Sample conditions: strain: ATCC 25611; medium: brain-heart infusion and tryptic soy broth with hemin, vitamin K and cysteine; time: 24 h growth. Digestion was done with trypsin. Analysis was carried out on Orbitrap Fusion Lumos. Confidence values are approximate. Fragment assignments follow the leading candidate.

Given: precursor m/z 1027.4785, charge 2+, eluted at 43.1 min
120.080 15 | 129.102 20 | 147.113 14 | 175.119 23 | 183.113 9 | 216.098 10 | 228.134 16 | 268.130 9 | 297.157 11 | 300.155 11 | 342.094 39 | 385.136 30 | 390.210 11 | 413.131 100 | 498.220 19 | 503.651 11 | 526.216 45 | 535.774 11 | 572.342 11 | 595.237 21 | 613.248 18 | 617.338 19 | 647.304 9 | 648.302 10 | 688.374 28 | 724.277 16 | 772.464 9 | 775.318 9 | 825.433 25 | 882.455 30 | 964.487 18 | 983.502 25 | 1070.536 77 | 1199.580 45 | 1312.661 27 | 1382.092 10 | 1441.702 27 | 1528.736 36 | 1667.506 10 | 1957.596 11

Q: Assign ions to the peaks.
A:
y(1) +R 175.12
y(3) +SQ 390.21
y(5) +NL 617.34
y(6) +A 688.37
y(7) +H 825.43
y(8) +G 882.46
y(9) +T 983.50
y(10) +S 1070.54
y(10)++ 535.77
y(11) +E 1199.58
y(12) +L 1312.66
y(13) +E 1441.70
y(14) +S 1528.74
b(3) +[Gln->pyro-Glu]-QDD 342.09
b(4) +A 413.13
b(5) +L 526.22
b(6) +S 613.25
b(6)-H2O 595.24
b(7)-H2O 724.28
a(4) 385.14
a(5) 498.22
int SQ 216.10
int NL 228.13
int DAL 300.16

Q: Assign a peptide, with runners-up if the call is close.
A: [Gln->pyro-Glu]-QDDALSELESTGHANLSQR [very high, 99%]

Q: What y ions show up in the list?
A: y1, y3, y5, y6, y7, y8, y9, y10, y11, y12, y13 and y14.

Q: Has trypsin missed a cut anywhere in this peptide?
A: Missed cleavages: none.

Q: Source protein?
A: Collagen-binding protein (CTM59_07525, A0A2M8TJ92), residues 419 to 437 (shared; other genes: 11).